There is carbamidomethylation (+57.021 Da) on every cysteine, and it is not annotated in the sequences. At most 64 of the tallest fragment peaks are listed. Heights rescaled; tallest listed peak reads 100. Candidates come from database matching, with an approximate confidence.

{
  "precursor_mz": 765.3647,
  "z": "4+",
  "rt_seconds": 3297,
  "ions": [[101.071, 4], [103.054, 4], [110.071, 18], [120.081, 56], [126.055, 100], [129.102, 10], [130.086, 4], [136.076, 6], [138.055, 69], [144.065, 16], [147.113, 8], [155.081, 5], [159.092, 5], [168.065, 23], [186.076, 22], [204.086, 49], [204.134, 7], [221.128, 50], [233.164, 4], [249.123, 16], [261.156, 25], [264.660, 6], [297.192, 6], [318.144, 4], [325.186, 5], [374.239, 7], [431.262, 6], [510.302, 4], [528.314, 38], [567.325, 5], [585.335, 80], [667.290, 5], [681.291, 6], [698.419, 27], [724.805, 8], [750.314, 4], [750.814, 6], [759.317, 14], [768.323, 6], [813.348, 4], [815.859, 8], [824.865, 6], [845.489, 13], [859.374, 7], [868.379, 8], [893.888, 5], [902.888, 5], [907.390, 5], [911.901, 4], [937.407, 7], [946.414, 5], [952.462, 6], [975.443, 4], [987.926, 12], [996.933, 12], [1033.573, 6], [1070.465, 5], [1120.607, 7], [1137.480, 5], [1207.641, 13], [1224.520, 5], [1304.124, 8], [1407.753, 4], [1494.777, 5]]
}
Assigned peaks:
585.335	y(7)
138.055	oxonium HexNAc fragment
120.081	F immonium
221.128	a(2)
204.086	oxonium HexNAc
528.314	y(6)
698.419	y(8)
261.156	y(3)
168.065	oxonium HexNAc-2H2O
186.076	oxonium HexNAc-H2O
110.071	H immonium
249.123	b(2)
144.065	oxonium HexNAc fragment
759.317	b(14)-H2O^2
1207.641	y(13)
845.489	y(9)
996.933	b(19)-H2O^2
129.102	y(1)-H2O
815.859	b(15)-H2O^2
724.805	b(13)^2
868.379	b(16)^2
147.113	y(1)
1304.124	y(26)^2
1120.607	y(12)
859.374	b(16)-H2O^2
374.239	y(4)
204.134	y(2)
768.323	b(14)^2
1033.573	y(11)
824.865	b(15)^2
681.291	b(12)^2
431.262	y(5)
952.462	Y0^3
264.660	y(6)^2
1494.777	y(16)
902.888	b(17)-H2O^2
907.390	b(8)
946.414	b(18)-H2O^2
155.081	int. GP
1137.480	b(10)
1070.465	b(20)-H2O^2
1224.520	b(11)
325.186	int. LGPG
130.086	y(1)-NH3
318.144	b(3)-H2O
1407.753	y(15)
911.901	b(17)^2
Possible identities:
  TFSEGTHFTESHSSLSSSTFLGPGLGGK, carrying O-linked sugar of composition HexNAc1 (+203.079 Da) at an undetermined site, 90%
Measured neutral mass: 3057.430 Da

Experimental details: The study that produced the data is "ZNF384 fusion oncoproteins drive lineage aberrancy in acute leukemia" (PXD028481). The biological source of the sample is Homo sapiens. Proteolysis was carried out with trypsin. Run on Q Exactive, fragmented with HCD.